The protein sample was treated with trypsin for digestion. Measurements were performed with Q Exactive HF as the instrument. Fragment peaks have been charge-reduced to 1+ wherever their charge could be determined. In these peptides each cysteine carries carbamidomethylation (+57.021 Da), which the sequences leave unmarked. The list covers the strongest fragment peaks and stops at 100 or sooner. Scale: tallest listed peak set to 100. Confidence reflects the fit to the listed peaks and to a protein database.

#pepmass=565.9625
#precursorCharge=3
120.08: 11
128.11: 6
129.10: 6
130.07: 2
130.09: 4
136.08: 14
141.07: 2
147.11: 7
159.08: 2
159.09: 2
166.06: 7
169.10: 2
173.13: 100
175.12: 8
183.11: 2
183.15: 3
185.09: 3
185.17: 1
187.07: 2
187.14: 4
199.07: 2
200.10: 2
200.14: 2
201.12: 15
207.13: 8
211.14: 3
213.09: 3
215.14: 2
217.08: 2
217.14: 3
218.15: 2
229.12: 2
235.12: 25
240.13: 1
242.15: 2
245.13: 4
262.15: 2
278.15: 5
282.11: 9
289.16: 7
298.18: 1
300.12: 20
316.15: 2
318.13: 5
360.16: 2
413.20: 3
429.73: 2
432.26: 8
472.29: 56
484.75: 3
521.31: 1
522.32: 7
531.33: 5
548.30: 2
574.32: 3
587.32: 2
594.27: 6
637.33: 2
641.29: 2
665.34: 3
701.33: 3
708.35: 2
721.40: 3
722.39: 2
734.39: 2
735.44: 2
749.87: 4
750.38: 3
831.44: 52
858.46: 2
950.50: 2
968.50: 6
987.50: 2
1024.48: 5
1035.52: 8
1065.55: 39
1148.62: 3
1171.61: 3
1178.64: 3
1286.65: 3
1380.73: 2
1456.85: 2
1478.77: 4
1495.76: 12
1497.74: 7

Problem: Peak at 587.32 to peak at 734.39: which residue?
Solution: With a residue mass of 147.07, phenylalanine (F) matches the gap of 147.07.

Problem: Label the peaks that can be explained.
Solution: 175.12 [y1]; 262.15 [y2]; 472.29 [y4]; 587.32 [y5]; 734.39 [y6]; 831.44 [y7]; 968.50 [y8]; 484.75 [y8++]; 1065.55 [y9]; 1178.64 [y10]; 1380.73 [y12]; 1495.76 [y13]; 201.12 [b2]; 316.15 [b3]; 245.13 [y2-NH3]; 950.50 [y8-H2O]; 183.11 [b2-H2O]; 173.13 [a2]; 183.15 [int LP-CO]; 185.09 [int DP-CO]; 187.14 [int TL-CO]; 199.07 [int DT-H2O]; 207.13 [int PH-CO]; 211.14 [int LP]; 213.09 [int DP]; 215.14 [int TL]; 217.08 [int DT]; 229.12 [int ID]; 235.12 [int PH]; 298.18 [int PLS]; 300.12 [int DTT-H2O]; 318.13 [int DTT]; 360.16 [int PFD]; 413.20 [int DPLS]; 594.27 [int PHPFD]; 120.08 [imm F]

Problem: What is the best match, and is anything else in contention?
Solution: {"SIDTTLPHPFDPLSR": "99%"}

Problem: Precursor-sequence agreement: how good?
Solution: +1.7 ppm, based on a calculated m/z of 565.9615.

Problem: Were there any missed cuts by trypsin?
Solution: None present.

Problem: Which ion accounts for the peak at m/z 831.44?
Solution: It is y7 at m/z 831.44: the last 7 residues (PFDPLSR), charge 1+.

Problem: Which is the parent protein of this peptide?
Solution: Amine oxidase (SMACR_00731, A0A8S9A3S4), residues 3 to 17.